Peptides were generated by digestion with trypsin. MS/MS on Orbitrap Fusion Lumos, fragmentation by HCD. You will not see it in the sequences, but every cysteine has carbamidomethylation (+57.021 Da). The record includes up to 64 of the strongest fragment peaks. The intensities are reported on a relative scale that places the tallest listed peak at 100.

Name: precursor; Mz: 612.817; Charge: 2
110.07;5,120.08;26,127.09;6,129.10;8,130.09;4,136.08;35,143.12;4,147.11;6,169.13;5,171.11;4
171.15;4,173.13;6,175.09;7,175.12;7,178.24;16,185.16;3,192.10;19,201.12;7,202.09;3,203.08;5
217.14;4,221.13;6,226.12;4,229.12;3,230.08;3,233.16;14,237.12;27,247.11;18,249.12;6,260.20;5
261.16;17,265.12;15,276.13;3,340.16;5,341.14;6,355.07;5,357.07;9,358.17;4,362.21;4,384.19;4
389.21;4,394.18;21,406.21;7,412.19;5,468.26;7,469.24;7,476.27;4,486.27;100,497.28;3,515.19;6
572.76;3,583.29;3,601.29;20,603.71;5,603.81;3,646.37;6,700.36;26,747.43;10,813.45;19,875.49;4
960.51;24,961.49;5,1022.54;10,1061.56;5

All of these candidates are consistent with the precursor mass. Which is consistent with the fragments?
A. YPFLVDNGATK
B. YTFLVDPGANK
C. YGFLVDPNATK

Answer: B
Matches among the b and y ions: 2 for A, 11 for B and 2 for C.

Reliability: 0.99
Marked peaks:
120.08	imm F
129.10	y1-H2O
130.09	y1-NH3
136.08	imm Y
147.11	y1
221.13	TF-CO internal
226.12	PGA internal
237.12	a2
247.11	b2-H2O
249.12	TF internal
261.16	y2
265.12	b2
340.16	PGAN internal
341.14	DPGA internal
362.21	TFL internal
384.19	a3
389.21	y4
394.18	b3-H2O
412.19	b3
469.24	y5-NH3
486.27	y5
583.29	y6-H2O
601.29	y6
603.81	precursor-H2O²⁺
700.36	y7
813.45	y8
960.51	y9
1061.56	y10